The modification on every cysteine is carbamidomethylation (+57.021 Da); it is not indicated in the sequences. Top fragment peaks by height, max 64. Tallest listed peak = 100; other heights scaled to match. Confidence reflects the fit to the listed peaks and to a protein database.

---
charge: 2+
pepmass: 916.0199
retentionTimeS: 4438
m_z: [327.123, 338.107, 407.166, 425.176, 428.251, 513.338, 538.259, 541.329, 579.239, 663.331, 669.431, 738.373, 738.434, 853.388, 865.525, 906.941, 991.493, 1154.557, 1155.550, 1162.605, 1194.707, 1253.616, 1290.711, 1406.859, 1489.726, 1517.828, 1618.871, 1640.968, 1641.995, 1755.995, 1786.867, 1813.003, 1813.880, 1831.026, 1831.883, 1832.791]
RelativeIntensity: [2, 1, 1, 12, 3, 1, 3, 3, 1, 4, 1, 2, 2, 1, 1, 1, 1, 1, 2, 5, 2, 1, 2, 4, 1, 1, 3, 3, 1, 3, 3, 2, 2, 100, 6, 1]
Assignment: VITNIKPVLDTVLPHDG [very strong, 99%]
Monoisotopic mass: 1830.0251 Da
Precursor error: +0.1 ppm
Matched intensity: 81%
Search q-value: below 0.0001
Source protein: Uncharacterized LOC109058446 (apoa2, A0A8C2GIT7)
Position in protein: 145-161
Neutral mass: 1830.025 Da
Order not shown by the fragments: V1-I2, P7-D10, P14-H15
Assigned peaks: 425.176 y4 | 538.259 y5 | 738.373 y7 | 1162.605 y11 | 1290.711 y12 | 1517.828 y14 | 1618.871 y15 | 428.251 b4 | 541.329 b5 | 669.431 b6 | 1194.707 b11 | 1406.859 b13 | 1640.968 b15 | 1755.995 b16 | 407.166 y4-H2O | 513.338 a5 | 1831.026 p

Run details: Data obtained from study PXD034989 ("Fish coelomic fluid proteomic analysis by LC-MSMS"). Proteins were subjected to digestion with trypsin. Mass spectrometer used: timsTOF Pro.